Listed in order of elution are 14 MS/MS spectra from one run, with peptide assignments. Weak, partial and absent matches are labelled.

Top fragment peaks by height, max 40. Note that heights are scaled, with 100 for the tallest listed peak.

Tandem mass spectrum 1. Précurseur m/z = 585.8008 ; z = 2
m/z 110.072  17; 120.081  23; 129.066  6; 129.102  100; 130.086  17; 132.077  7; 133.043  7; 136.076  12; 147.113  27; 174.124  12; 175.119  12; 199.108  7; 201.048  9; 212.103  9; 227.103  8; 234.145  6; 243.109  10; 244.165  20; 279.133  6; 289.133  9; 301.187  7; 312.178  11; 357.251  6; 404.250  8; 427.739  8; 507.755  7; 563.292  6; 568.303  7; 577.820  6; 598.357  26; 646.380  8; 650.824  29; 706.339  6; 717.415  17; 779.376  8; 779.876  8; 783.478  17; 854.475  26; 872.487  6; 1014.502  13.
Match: [Carbamidomethyl]-VC[Carbamidomethyl]HALESGLK
Posterior probability: 85%
Competing matches: none of these (15%)
Elemental formula: C49H83N15O16S; Theoretical neutral mass: 1169.5863 Da; Precursor error: +0.6 ppm; Backbone bonds with an ion: 6 of 9; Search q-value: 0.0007; Measured neutral mass: 1169.587 Da
What each peak is:
m/z 110.072  17 immonium H; 120.081  23 ?; 129.066  6 ?; 129.102  100 a1; 130.086  17 y1-17; 132.077  7 ?; 133.043  7 immonium C(cam); 136.076  12 ?; 147.113  27 y1; 174.124  12 ?; 175.119  12 ?; 199.108  7 ?; 201.048  9 ?; 212.103  9 ?; 227.103  8 ?; 234.145  6 ?; 243.109  10 ?; 244.165  20 ?; 279.133  6 ?; 289.133  9 a2; 301.187  7 ?; 312.178  11 ?; 357.251  6 ?; 404.250  8 y4; 427.739  8 y8(2+); 507.755  7 y9(2+); 563.292  6 ?; 568.303  7 ?; 577.820  6 ?; 598.357  26 ?; 646.380  8 y6; 650.824  29 ?; 706.339  6 ?; 717.415  17 y7; 779.376  8 ?; 779.876  8 ?; 783.478  17 ?; 854.475  26 y8; 872.487  6 ?; 1014.502  13 y9.

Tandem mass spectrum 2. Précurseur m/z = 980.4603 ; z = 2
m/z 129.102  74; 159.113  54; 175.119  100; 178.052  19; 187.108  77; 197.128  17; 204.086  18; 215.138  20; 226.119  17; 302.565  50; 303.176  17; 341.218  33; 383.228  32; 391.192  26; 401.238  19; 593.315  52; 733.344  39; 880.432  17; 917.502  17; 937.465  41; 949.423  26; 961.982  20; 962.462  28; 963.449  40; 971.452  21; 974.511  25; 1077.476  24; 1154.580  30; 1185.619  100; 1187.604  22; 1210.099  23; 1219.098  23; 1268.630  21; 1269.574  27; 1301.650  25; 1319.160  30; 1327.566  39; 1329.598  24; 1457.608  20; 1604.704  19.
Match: KLNFESYQTDNLDSER selected as M+1
Posterior probability: 90%
Elemental formula: C83H127N23O32; Theoretical neutral mass: 1957.9017 Da; Backbone bonds with an ion: 6 of 15; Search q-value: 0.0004; Measured neutral mass: 1958.906 Da (M+1 peak)
What each peak is:
m/z 129.102  74 ?; 159.113  54 ?; 175.119  100 y1; 178.052  19 ?; 187.108  77 ?; 197.128  17 ?; 204.086  18 ?; 215.138  20 ?; 226.119  17 ?; 302.565  50 ?; 303.176  17 ?; 341.218  33 ?; 383.228  32 ?; 391.192  26 y3; 401.238  19 ?; 593.315  52 ?; 733.344  39 y6; 880.432  17 ?; 917.502  17 ?; 937.465  41 ?; 949.423  26 y8; 961.982  20 ?; 962.462  28 ?; 963.449  40 ?; 971.452  21 p-17(2+); 974.511  25 ?; 1077.476  24 y9; 1154.580  30 ?; 1185.619  100 ?; 1187.604  22 ?; 1210.099  23 ?; 1219.098  23 ?; 1268.630  21 ?; 1269.574  27 ?; 1301.650  25 ?; 1319.160  30 ?; 1327.566  39 y11; 1329.598  24 ?; 1457.608  20 ?; 1604.704  19 ?.

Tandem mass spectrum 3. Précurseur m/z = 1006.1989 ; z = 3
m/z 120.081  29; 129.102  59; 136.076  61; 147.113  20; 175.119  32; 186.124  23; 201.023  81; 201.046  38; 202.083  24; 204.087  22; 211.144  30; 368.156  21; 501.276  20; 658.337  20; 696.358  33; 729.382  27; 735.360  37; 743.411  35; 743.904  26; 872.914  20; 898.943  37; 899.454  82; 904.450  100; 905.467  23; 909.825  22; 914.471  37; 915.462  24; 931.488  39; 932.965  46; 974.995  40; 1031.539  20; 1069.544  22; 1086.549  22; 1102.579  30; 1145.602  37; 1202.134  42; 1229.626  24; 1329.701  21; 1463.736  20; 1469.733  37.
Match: NSSPLILNNISPITSPHPEDLSQSPTKK selected as M+2
Posterior probability: 90%
Elemental formula: C131H216N36O45; Theoretical neutral mass: 3013.5720 Da; Backbone bonds with an ion: 9 of 27; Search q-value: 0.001; Measured neutral mass: 3015.575 Da (M+2 peak)
What each peak is:
m/z 120.081  29 ?; 129.102  59 y1-18; 136.076  61 ?; 147.113  20 y1; 175.119  32 ?; 186.124  23 ?; 201.023  81 ?; 201.046  38 ?; 202.083  24 b2; 204.087  22 ?; 211.144  30 ?; 368.156  21 b4-18; 501.276  20 ?; 658.337  20 ?; 696.358  33 ?; 729.382  27 ?; 735.360  37 ?; 743.411  35 ?; 743.904  26 ?; 872.914  20 ?; 898.943  37 ?; 899.454  82 ?; 904.450  100 ?; 905.467  23 ?; 909.825  22 ?; 914.471  37 ?; 915.462  24 ?; 931.488  39 y17(2+); 932.965  46 ?; 974.995  40 y18(2+); 1031.539  20 y19(2+); 1069.544  22 ?; 1086.549  22 ?; 1102.579  30 ?; 1145.602  37 y21(2+); 1202.134  42 y22(2+); 1229.626  24 y11; 1329.701  21 ?; 1463.736  20 y13; 1469.733  37 ?.

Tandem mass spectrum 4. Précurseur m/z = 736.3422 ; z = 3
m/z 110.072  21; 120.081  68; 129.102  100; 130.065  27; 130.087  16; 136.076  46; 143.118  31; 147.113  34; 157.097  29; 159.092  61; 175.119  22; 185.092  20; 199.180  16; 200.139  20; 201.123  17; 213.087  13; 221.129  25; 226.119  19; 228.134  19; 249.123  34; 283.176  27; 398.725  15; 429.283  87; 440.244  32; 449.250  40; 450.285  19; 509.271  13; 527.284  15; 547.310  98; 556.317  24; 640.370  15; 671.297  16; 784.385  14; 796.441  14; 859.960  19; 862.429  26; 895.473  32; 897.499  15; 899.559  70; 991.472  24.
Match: SPDGSLNLMNWEC[Carbamidomethyl]C[Carbamidomethyl]IPGKK selected as M+1
Posterior probability: 90%
Elemental formula: C93H148N26O30S3; Theoretical neutral mass: 2205.0017 Da; Backbone bonds with an ion: 7 of 18; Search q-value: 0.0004; Measured neutral mass: 2206.005 Da (M+1 peak)
What each peak is:
m/z 110.072  21 ?; 120.081  68 ?; 129.102  100 y1-18; 130.065  27 ?; 130.087  16 y1-17; 136.076  46 ?; 143.118  31 ?; 147.113  34 y1; 157.097  29 a2; 159.092  61 immonium W; 175.119  22 ?; 185.092  20 b2; 199.180  16 ?; 200.139  20 ?; 201.123  17 ?; 213.087  13 ?; 221.129  25 ?; 226.119  19 ?; 228.134  19 ?; 249.123  34 ?; 283.176  27 int(PGK); 398.725  15 ?; 429.283  87 y4; 440.244  32 ?; 449.250  40 ?; 450.285  19 ?; 509.271  13 ?; 527.284  15 ?; 547.310  98 ?; 556.317  24 ?; 640.370  15 ?; 671.297  16 b7; 784.385  14 b8; 796.441  14 ?; 859.960  19 ?; 862.429  26 y7; 895.473  32 ?; 897.499  15 ?; 899.559  70 ?; 991.472  24 y8.

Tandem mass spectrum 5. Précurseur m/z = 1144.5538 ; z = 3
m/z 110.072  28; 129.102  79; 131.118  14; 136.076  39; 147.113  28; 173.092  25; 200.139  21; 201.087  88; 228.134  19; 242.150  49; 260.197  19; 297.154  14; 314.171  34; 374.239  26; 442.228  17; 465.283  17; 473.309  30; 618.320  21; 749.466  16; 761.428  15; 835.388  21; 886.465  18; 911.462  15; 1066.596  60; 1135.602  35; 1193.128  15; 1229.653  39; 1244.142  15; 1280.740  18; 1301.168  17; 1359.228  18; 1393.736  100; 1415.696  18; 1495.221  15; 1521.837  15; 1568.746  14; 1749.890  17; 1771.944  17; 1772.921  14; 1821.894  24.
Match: AEIQC[Carbamidomethyl]NDNTDGTLNISYKPTEPGYYIVNLK selected as M+1
Posterior probability: 75%
Competing matches: AEIQC[Carbamidomethyl]NDN[Deamidated]TDGTLNISYKPTEPGYYIVNLK (10%); none of these (15%)
Measured neutral mass: 3430.640 Da (M+1 peak)
What each peak is (best match):
m/z 110.072  28 ?; 129.102  79 y1-18; 131.118  14 ?; 136.076  39 immonium Y; 147.113  28 y1; 173.092  25 a2; 200.139  21 int(LN-28); 201.087  88 b2; 228.134  19 int(LN); 242.150  49 int(IQ); 260.197  19 y2; 297.154  14 ?; 314.171  34 b3; 374.239  26 y3; 442.228  17 b4; 465.283  17 ?; 473.309  30 y4; 618.320  21 ?; 749.466  16 y6; 761.428  15 y13(2+); 835.388  21 ?; 886.465  18 y15(2+); 911.462  15 ?; 1066.596  60 y9; 1135.602  35 y20(2+); 1193.128  15 y21(2+); 1229.653  39 ?; 1244.142  15 ?; 1280.740  18 ?; 1301.168  17 ?; 1359.228  18 ?; 1393.736  100 y12; 1415.696  18 ?; 1495.221  15 y26(2+); 1521.837  15 y13; 1568.746  14 ?; 1749.890  17 ?; 1771.944  17 y15; 1772.921  14 ?; 1821.894  24 ?.

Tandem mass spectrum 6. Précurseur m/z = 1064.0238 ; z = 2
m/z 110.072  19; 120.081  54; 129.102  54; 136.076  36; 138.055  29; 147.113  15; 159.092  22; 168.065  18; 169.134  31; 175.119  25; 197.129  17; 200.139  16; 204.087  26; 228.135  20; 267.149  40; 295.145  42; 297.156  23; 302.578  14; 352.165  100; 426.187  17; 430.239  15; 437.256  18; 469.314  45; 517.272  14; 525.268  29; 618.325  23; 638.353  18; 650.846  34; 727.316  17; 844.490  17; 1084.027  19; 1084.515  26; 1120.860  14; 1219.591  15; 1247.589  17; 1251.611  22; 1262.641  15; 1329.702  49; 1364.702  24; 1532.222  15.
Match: GDNQAYILYDSIDAAQAAVK selected as M+1
Posterior probability: 45%
Competing matches: none of these (55%)
Measured neutral mass: 2126.033 Da (M+1 peak)
What each peak is:
m/z 110.072  19 ?; 120.081  54 ?; 129.102  54 y1-18; 136.076  36 immonium Y; 138.055  29 ?; 147.113  15 y1; 159.092  22 ?; 168.065  18 ?; 169.134  31 ?; 175.119  25 ?; 197.129  17 ?; 200.139  16 ?; 204.087  26 ?; 228.135  20 ?; 267.149  40 ?; 295.145  42 ?; 297.156  23 ?; 302.578  14 ?; 352.165  100 ?; 426.187  17 ?; 430.239  15 ?; 437.256  18 ?; 469.314  45 ?; 517.272  14 ?; 525.268  29 ?; 618.325  23 ?; 638.353  18 ?; 650.846  34 ?; 727.316  17 ?; 844.490  17 ?; 1084.027  19 ?; 1084.515  26 ?; 1120.860  14 ?; 1219.591  15 ?; 1247.589  17 ?; 1251.611  22 y12; 1262.641  15 ?; 1329.702  49 ?; 1364.702  24 y13; 1532.222  15 ?.

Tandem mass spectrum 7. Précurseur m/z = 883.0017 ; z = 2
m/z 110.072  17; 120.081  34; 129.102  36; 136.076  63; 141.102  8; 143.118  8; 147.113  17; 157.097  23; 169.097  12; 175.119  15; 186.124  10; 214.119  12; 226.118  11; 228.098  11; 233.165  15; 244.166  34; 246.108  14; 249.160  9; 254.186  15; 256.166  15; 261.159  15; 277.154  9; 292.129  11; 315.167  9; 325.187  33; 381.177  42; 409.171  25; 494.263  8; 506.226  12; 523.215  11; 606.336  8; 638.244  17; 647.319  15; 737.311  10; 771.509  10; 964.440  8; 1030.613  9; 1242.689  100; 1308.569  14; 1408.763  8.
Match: GVVH[Carbamidomethyl]GVLLGLENYIPK
Posterior probability: 35%
Competing matches: none of these (65%)
Measured neutral mass: 1763.989 Da
What each peak is:
m/z 110.072  17 immonium H; 120.081  34 ?; 129.102  36 a2; 136.076  63 immonium Y; 141.102  8 ?; 143.118  8 ?; 147.113  17 y1; 157.097  23 b2; 169.097  12 ?; 175.119  15 ?; 186.124  10 ?; 214.119  12 ?; 226.118  11 ?; 228.098  11 ?; 233.165  15 ?; 244.166  34 y2; 246.108  14 ?; 249.160  9 ?; 254.186  15 ?; 256.166  15 b3; 261.159  15 ?; 277.154  9 ?; 292.129  11 ?; 315.167  9 ?; 325.187  33 ?; 381.177  42 ?; 409.171  25 ?; 494.263  8 ?; 506.226  12 ?; 523.215  11 ?; 606.336  8 b6; 638.244  17 ?; 647.319  15 ?; 737.311  10 ?; 771.509  10 ?; 964.440  8 ?; 1030.613  9 ?; 1242.689  100 ?; 1308.569  14 ?; 1408.763  8 b13.

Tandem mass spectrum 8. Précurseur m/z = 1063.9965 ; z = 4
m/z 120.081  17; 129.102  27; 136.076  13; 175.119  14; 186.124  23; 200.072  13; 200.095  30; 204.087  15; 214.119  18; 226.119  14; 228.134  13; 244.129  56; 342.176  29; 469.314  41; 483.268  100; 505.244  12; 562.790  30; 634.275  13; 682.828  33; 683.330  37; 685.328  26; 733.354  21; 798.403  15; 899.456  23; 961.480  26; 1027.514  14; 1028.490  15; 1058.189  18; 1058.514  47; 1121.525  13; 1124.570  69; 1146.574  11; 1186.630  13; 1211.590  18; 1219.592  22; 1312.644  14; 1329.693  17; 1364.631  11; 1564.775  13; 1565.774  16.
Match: NVQYEVIDIAEPEN[Deamidated]EGLKDFMQTNC[Carbamidomethyl]TSPGATISDPNPR selected as M+2
Posterior probability: 30%
Competing matches: NVQYEVIDIAEPENEGLKDFMQTNC[Carbamidomethyl]TSPGATISDPNPR selected as M+3 (25%); NVQYEVIDIAEPENEGLKDFMQTN[Deamidated]C[Carbamidomethyl]TSPGATISDPNPR selected as M+2 (20%); NVQYEVIDIAEPENEGLKDFMQ[Deamidated]TNC[Carbamidomethyl]TSPGATISDPNPR selected as M+2 (10%)
Measured neutral mass: 4251.957 Da (M+2 peak)
What each peak is (best match):
m/z 120.081  17 immonium F; 129.102  27 ?; 136.076  13 immonium Y; 175.119  14 y1; 186.124  23 a2; 200.072  13 ?; 200.095  30 ?; 204.087  15 ?; 214.119  18 b2; 226.119  14 int(PGA); 228.134  13 int(VQ); 244.129  56 int(KD); 342.176  29 b3; 469.314  41 ?; 483.268  100 y4; 505.244  12 b4; 562.790  30 y11(2+); 634.275  13 b5; 682.828  33 ?; 683.330  37 ?; 685.328  26 y6; 733.354  21 b6; 798.403  15 y7; 899.456  23 y8; 961.480  26 b8; 1027.514  14 y10; 1028.490  15 ?; 1058.189  18 ?; 1058.514  47 ?; 1121.525  13 ?; 1124.570  69 y11; 1146.574  11 ?; 1186.630  13 ?; 1211.590  18 y12; 1219.592  22 ?; 1312.644  14 y13; 1329.693  17 ?; 1364.631  11 ?; 1564.775  13 ?; 1565.774  16 ?.

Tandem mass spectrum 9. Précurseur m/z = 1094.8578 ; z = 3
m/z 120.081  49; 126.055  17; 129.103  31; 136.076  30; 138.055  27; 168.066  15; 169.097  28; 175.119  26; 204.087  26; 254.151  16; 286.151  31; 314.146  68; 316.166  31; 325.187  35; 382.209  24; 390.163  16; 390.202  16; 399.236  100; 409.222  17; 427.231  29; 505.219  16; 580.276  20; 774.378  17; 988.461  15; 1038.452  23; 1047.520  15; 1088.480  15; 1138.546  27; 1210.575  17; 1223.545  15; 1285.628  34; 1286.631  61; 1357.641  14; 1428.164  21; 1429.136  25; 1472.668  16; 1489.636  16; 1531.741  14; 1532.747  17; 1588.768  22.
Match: AGGAGIPAFYTPTAFGTLVHEGGAPIC[Carbamidomethyl]YDGEGK selected as M+1
Posterior probability: 90%
Elemental formula: C148H217N37O46S; Theoretical neutral mass: 3280.5499 Da; Backbone bonds with an ion: 8 of 32; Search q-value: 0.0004; Measured neutral mass: 3281.552 Da (M+1 peak)
What each peak is:
m/z 120.081  49 immonium F; 126.055  17 ?; 129.103  31 y1-18; 136.076  30 immonium Y; 138.055  27 ?; 168.066  15 ?; 169.097  28 ?; 175.119  26 ?; 204.087  26 ?; 254.151  16 ?; 286.151  31 a5; 314.146  68 b5; 316.166  31 int(PAF); 325.187  35 ?; 382.209  24 ?; 390.163  16 ?; 390.202  16 y4; 399.236  100 a6; 409.222  17 b6-18; 427.231  29 b6; 505.219  16 y5; 580.276  20 int(PAFYT); 774.378  17 ?; 988.461  15 ?; 1038.452  23 y9; 1047.520  15 ?; 1088.480  15 ?; 1138.546  27 y22(2+); 1210.575  17 ?; 1223.545  15 y12; 1285.628  34 ?; 1286.631  61 ?; 1357.641  14 ?; 1428.164  21 y27(2+); 1429.136  25 ?; 1472.668  16 ?; 1489.636  16 y14; 1531.741  14 ?; 1532.747  17 ?; 1588.768  22 ?.

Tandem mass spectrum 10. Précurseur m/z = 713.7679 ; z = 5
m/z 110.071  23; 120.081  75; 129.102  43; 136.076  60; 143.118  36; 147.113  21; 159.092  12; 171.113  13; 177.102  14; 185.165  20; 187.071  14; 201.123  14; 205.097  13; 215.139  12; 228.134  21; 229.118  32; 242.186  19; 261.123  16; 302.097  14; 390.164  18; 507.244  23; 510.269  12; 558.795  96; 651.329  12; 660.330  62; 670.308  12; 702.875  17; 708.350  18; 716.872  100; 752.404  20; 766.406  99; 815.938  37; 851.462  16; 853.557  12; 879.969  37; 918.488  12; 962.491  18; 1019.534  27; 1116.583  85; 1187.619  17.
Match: TRFPIFFHGSELVVAGVADEGFAPPTIYGHGFK selected as M+1
Posterior probability: 90%
Elemental formula: C170H243N41O44; Theoretical neutral mass: 3562.8038 Da; Backbone bonds with an ion: 11 of 32; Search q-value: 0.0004; Measured neutral mass: 3563.803 Da (M+1 peak)
What each peak is:
m/z 110.071  23 immonium H; 120.081  75 immonium F; 129.102  43 y1-18; 136.076  60 immonium Y; 143.118  36 int(VA-28); 147.113  21 y1; 159.092  12 ?; 171.113  13 int(VA); 177.102  14 int(GF-28); 185.165  20 ?; 187.071  14 int(AD); 201.123  14 ?; 205.097  13 int(GF); 215.139  12 int(TI); 228.134  21 int(VAG); 229.118  32 ?; 242.186  19 ?; 261.123  16 ?; 302.097  14 int(DEG); 390.164  18 ?; 507.244  23 ?; 510.269  12 y9(2+); 558.795  96 y10(2+); 651.329  12 b11-18(2+); 660.330  62 b11(2+); 670.308  12 ?; 702.875  17 ?; 708.350  18 y6; 716.872  100 b12(2+); 752.404  20 ?; 766.406  99 b13(2+); 815.938  37 b14(2+); 851.462  16 b15(2+); 853.557  12 ?; 879.969  37 b16(2+); 918.488  12 ?; 962.491  18 ?; 1019.534  27 y9; 1116.583  85 y10; 1187.619  17 y11.

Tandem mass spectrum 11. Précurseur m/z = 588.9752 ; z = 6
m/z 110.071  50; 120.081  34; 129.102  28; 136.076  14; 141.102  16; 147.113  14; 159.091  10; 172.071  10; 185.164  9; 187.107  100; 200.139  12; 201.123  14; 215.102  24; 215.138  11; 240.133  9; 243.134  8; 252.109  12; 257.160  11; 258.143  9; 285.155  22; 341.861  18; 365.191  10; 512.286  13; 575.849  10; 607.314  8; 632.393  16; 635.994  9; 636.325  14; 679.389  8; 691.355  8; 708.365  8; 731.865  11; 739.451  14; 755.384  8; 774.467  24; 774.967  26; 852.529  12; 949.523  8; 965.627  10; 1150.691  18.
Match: HNLLETIEKDVFSHLEIEELDLRDNHIQK selected as M+1
Posterior probability: 90%
Elemental formula: C155H247N43O51; Theoretical neutral mass: 3526.8056 Da; Backbone bonds with an ion: 8 of 28; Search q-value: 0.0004; Measured neutral mass: 3527.808 Da (M+1 peak)
What each peak is:
m/z 110.071  50 immonium H; 120.081  34 immonium F; 129.102  28 y1-18; 136.076  14 ?; 141.102  16 ?; 147.113  14 y1; 159.091  10 ?; 172.071  10 ?; 185.164  9 ?; 187.107  100 ?; 200.139  12 ?; 201.123  14 ?; 215.102  24 ?; 215.138  11 ?; 240.133  9 ?; 243.134  8 ?; 252.109  12 b2; 257.160  11 y2-18; 258.143  9 y2-17; 285.155  22 ?; 341.861  18 y8(3+); 365.191  10 b3; 512.286  13 y8(2+); 575.849  10 ?; 607.314  8 b5; 632.393  16 ?; 635.994  9 b16(3+); 636.325  14 b16(3+) 13C; 679.389  8 ?; 691.355  8 ?; 708.365  8 b6; 731.865  11 ?; 739.451  14 ?; 755.384  8 y12(2+); 774.467  24 ?; 774.967  26 ?; 852.529  12 ?; 949.523  8 ?; 965.627  10 ?; 1150.691  18 ?.

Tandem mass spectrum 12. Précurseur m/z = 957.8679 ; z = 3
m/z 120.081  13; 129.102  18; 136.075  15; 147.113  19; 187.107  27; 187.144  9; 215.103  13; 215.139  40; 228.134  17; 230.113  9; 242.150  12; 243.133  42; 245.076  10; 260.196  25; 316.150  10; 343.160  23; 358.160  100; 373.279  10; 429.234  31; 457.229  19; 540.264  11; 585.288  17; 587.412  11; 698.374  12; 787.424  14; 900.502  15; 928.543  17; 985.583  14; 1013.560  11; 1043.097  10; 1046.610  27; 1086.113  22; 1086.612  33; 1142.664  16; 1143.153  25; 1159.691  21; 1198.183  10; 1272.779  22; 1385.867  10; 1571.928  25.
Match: LEDVQLSDLGQVGEILITKDDTLILK selected as M+3
Posterior probability: 99%
Elemental formula: C127H218N30O44; Theoretical neutral mass: 2867.5743 Da; Backbone bonds with an ion: 15 of 25; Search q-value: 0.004; Measured neutral mass: 2870.582 Da (M+3 peak)
What each peak is:
m/z 120.081  13 ?; 129.102  18 y1-18; 136.075  15 ?; 147.113  19 y1; 187.107  27 int(DV-28); 187.144  9 y3(2+); 215.103  13 int(DV); 215.139  40 a2; 228.134  17 int(VQ); 230.113  9 ?; 242.150  12 int(QL); 243.133  42 b2; 245.076  10 int(ED); 260.196  25 y2; 316.150  10 int(LSD); 343.160  23 int(DVQ); 358.160  100 b3; 373.279  10 y3; 429.234  31 a4; 457.229  19 b4; 540.264  11 ?; 585.288  17 b5; 587.412  11 y5; 698.374  12 b6; 787.424  14 ?; 900.502  15 ?; 928.543  17 y17(2+); 985.583  14 ?; 1013.560  11 ?; 1043.097  10 ?; 1046.610  27 y9; 1086.113  22 y20(2+); 1086.612  33 y20(2+) 13C; 1142.664  16 y21(2+); 1143.153  25 ?; 1159.691  21 y10; 1198.183  10 ?; 1272.779  22 y11; 1385.867  10 y12; 1571.928  25 y14.

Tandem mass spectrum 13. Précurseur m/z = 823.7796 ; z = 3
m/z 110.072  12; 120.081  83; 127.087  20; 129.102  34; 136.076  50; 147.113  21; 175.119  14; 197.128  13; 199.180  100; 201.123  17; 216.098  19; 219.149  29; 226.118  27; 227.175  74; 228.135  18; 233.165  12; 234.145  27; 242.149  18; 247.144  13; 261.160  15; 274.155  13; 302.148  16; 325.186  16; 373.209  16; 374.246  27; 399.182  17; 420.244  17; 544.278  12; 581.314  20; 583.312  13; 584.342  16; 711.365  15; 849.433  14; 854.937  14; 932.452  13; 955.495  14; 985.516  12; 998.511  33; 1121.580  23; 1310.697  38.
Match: IIFVSSIGGFHPFELLGAYSVSK selected as M+1
Posterior probability: 90%
Elemental formula: C119H178N26O31; Theoretical neutral mass: 2467.3151 Da; Backbone bonds with an ion: 10 of 22; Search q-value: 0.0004; Measured neutral mass: 2468.317 Da (M+1 peak)
What each peak is:
m/z 110.072  12 immonium H; 120.081  83 immonium F; 127.087  20 ?; 129.102  34 y1-18; 136.076  50 immonium Y; 147.113  21 y1; 175.119  14 ?; 197.128  13 ?; 199.180  100 a2; 201.123  17 int(SI); 216.098  19 ?; 219.149  29 int(FV-28); 226.118  27 ?; 227.175  74 b2; 228.135  18 int(IGG); 233.165  12 int(IF-28); 234.145  27 y2; 242.149  18 int(LGA); 247.144  13 int(FV); 261.160  15 int(IF); 274.155  13 ?; 302.148  16 ?; 325.186  16 ?; 373.209  16 ?; 374.246  27 b3; 399.182  17 ?; 420.244  17 y4; 544.278  12 ?; 581.314  20 ?; 583.312  13 y5; 584.342  16 ?; 711.365  15 y7; 849.433  14 ?; 854.937  14 y16(2+); 932.452  13 ?; 955.495  14 ?; 985.516  12 ?; 998.511  33 y19(2+); 1121.580  23 y21(2+); 1310.697  38 y12.

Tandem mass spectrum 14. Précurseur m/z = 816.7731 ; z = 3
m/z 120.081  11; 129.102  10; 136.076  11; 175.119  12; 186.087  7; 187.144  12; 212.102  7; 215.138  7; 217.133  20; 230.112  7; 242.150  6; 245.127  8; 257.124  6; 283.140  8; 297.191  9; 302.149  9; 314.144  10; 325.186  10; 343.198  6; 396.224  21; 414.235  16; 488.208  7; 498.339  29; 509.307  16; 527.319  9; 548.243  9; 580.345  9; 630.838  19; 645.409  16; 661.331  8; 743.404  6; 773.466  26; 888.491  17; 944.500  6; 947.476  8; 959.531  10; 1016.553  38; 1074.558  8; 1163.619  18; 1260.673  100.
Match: AGTIAIAYGQQLPFGADQFPLLR selected as M+1
Posterior probability: 98%
Elemental formula: C114H175N29O31; Theoretical neutral mass: 2446.3009 Da; Backbone bonds with an ion: 14 of 22; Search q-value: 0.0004; Measured neutral mass: 2447.297 Da (M+1 peak)
What each peak is:
m/z 120.081  11 immonium F; 129.102  10 ?; 136.076  11 immonium Y; 175.119  12 y1; 186.087  7 int(GQ); 187.144  12 int(TI-28); 212.102  7 b3-18; 215.138  7 int(TI); 217.133  20 int(PF-28); 230.112  7 b3; 242.150  6 int(QL); 245.127  8 int(PF); 257.124  6 int(QQ); 283.140  8 ?; 297.191  9 ?; 302.149  9 int(PFG); 314.144  10 int(GQQ); 325.186  10 b4-18; 343.198  6 b4; 396.224  21 b5-18; 414.235  16 b5; 488.208  7 ?; 498.339  29 y4; 509.307  16 b6-18; 527.319  9 b6; 548.243  9 ?; 580.345  9 b7-18; 630.838  19 y11(2+); 645.409  16 y5; 661.331  8 ?; 743.404  6 b8-18; 773.466  26 y6; 888.491  17 y7; 944.500  6 ?; 947.476  8 ?; 959.531  10 y8; 1016.553  38 y9; 1074.558  8 b11; 1163.619  18 y10; 1260.673  100 y11.

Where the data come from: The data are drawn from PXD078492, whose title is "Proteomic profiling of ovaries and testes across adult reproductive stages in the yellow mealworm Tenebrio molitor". organism=Tenebrio molitor. The study profiles the proteomes of adult yellow mealworm gonads to follow reproductive ageing. Ovaries and testes were taken from one eclosion cohort at 1, 20 and 50 days after eclosion: newly emerged adults, peak oviposition and post-peak. The sample: material: ovary; time: 1 days post-eclosion. Enzyme used for proteolysis: trypsin. The instrument in this experiment was Q Exactive HF; ions were fragmented by HCD.